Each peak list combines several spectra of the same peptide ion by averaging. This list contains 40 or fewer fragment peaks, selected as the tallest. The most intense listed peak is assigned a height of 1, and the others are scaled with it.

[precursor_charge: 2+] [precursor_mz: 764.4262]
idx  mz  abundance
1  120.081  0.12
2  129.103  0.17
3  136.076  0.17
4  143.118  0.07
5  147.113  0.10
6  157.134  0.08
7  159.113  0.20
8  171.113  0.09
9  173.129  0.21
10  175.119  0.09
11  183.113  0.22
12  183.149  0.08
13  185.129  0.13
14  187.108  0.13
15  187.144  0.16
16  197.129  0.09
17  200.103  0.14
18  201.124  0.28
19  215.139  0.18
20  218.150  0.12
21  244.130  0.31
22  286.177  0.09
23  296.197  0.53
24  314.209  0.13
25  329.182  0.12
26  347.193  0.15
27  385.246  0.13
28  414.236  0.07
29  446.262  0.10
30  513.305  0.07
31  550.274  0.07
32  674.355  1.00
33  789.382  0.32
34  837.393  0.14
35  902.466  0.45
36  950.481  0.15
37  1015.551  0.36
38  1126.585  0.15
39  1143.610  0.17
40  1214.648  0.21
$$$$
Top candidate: VTLAQLLDPMVEAK
ID confidence: confident
Theoretical neutral mass: 1526.8378 Da
Protein: DNA-cytosine methyltransferase (dcm, P0AED9)
Order not shown by the fragments: V1-T2, P9-M10
Peak assignments: 129.10 [y(1)-18], 147.11 [y(1)], 157.13 [int(LA-28)], 173.13 [a(2)], 183.11 [b(2)-18], 185.13 [int(LA)], 187.14 [int(TL-28)], 197.13 [int(TL-18)], 200.10 [int(AQ)], 201.12 [b(2)], 215.14 [int(TL)], 218.15 [y(2)], 286.18 [int(TLA)], 296.20 [b(3)-18], 314.21 [b(3)], 329.18 [y(3)-18], 347.19 [y(3)], 385.25 [b(4)], 414.24 [int(TLAQ)], 446.26 [y(4)], 513.31 [b(5)], 674.36 [y(6)], 789.38 [y(7)], 902.47 [y(8)], 1015.55 [y(9)], 1126.59 [y(10)-17], 1143.61 [y(10)], 1214.65 [y(11)]

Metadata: Sample: Escherichia coli. The experiment used HCD for fragmentation.